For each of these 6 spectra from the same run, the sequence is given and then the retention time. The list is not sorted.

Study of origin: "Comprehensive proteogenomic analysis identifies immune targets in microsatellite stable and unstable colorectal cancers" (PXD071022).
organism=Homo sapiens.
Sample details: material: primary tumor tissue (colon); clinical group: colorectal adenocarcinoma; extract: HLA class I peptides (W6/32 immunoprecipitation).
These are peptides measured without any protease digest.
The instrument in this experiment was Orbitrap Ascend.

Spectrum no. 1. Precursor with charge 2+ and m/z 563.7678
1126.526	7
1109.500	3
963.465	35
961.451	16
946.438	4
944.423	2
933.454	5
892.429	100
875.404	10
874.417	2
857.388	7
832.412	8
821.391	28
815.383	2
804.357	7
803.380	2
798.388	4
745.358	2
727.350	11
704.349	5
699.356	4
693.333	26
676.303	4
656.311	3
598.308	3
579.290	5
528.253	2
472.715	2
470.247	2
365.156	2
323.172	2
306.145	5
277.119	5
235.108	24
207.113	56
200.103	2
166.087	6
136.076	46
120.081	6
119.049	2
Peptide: YAAQNRQEF, 99%
Explained peaks:
- 892.43: y7
- 207.11: a2
- 136.08: immonium Y
- 963.47: y8
- 821.39: y6
- 693.33: y5
- 235.11: b2
- 961.45: b8
- 875.40: y7-17
- 832.41: b7
- 1126.53: parent
- 804.36: y6-17
- 120.08: immonium F
- 166.09: y1
- 277.12: y2-18
- 306.15: b3
- 704.35: b6
- 933.45: a8
- 579.29: y4
- 676.30: y5-17
- 946.44: y8-17
- 472.72: b8-17^2+
- 200.10: int AQ
- 803.38: y6-18
- 874.42: y7-18
- 815.38: b7-17
- 470.25: int AQNR
- 944.42: b8-17
- 528.25: int NRQE
Recorded at 34.0 min

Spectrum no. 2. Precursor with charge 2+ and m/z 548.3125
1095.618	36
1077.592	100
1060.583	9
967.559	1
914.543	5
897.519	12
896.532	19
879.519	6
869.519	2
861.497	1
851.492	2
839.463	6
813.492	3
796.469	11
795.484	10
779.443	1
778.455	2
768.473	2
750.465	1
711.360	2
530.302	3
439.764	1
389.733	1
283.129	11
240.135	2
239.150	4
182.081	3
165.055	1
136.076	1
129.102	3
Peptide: QKKKNSVTY, 99%
Explained peaks:
- 1095.62: parent
- 896.53: b8-18
- 897.52: b8-17
- 283.13: y2
- 796.47: b7-17
- 795.48: b7-18
- 839.46: y7
- 914.54: b8
- 239.15: b2-18
- 182.08: y1
- 813.49: b7
- 240.14: b2-17
- 136.08: immonium Y
- 967.56: y8
Recorded at 11.4 min

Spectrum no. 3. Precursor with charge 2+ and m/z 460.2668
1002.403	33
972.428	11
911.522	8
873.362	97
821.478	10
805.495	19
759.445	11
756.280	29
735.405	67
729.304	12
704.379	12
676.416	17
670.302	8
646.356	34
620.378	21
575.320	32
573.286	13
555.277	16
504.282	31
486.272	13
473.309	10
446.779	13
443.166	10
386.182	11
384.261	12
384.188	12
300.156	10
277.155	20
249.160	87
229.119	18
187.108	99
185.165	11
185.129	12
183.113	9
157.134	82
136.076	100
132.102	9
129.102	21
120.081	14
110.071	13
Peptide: ALDFKLAAA, 90%; or LADFKNVL, 5%
More than one peptide fits the precursor and some of the fragments.
Explained peaks (top candidate):
- 157.13: a2
- 735.41: y7
- 575.32: b5
- 504.28: int LDFK
- 620.38: y6
- 120.08: immonium F
- 384.26: int KLAA
- 185.13: b2
- 759.45: b7
- 300.16: b3
- 473.31: y5
Recorded at 79.3 min

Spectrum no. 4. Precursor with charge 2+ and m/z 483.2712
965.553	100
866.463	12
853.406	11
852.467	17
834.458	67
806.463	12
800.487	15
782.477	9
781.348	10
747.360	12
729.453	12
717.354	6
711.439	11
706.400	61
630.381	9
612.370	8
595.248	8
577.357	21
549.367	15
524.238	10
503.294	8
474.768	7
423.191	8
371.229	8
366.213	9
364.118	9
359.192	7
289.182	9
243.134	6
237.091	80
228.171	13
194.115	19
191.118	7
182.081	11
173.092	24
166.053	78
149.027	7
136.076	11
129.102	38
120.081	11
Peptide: VKTITSVAM[Oxidation], 99%
Explained peaks:
- 237.09: y2
- 166.05: y1
- 173.09: y2-64
- 800.49: b8
- 228.17: b2
- 729.45: b7
- 866.46: y8
- 711.44: b7-18
- 524.24: y5
- 630.38: b6
- 782.48: b8-18
- 612.37: b6-18
- 423.19: y4
- 359.19: y4-64
Looks chimeric with: LRAVHEQL, charge 2, m/z 483.28; its peaks: b5 577.36, b6 706.40, b7 834.46, y7 852.47
Recorded at 34.0 min

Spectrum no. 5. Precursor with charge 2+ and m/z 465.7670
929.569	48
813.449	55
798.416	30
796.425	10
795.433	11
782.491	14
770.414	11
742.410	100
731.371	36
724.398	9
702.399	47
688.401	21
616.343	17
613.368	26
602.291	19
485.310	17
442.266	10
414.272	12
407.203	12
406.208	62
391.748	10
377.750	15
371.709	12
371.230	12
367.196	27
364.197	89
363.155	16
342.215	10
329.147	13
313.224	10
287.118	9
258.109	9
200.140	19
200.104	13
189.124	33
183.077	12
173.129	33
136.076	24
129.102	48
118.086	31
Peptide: AKITAQEAV, 99%
Explained peaks:
- 742.41: b7
- 813.45: b8
- 189.12: y2
- 118.09: y1
- 613.37: b6
- 200.14: b2
- 485.31: b5
- 329.15: int AQE
- 414.27: b4
- 371.71: b7^2+
- 795.43: b8-18
- 313.22: b3
- 796.43: b8-17
- 724.40: b7-18
Recorded at 32.7 min

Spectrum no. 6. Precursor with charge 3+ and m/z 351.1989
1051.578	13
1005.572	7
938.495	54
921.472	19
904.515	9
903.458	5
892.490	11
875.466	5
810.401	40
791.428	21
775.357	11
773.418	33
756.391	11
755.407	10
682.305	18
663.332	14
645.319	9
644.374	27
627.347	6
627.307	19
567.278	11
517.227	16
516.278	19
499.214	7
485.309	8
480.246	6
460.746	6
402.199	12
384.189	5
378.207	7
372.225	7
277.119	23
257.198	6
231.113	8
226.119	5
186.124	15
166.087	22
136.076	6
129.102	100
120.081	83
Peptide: IKKDSGKEF, 99%
Explained peaks:
- 120.08: immonium F
- 938.50: y8
- 810.40: y7
- 277.12: y2-18
- 166.09: y1
- 921.47: y8-17
- 682.31: y6
- 186.12: int GK
- 1051.58: parent
- 402.20: int SGKE
- 567.28: y5
- 485.31: b4
- 372.23: int KKD
- 480.25: y4
- 257.20: int KK
- 460.75: y8-18^2+
Recorded at 13.6 min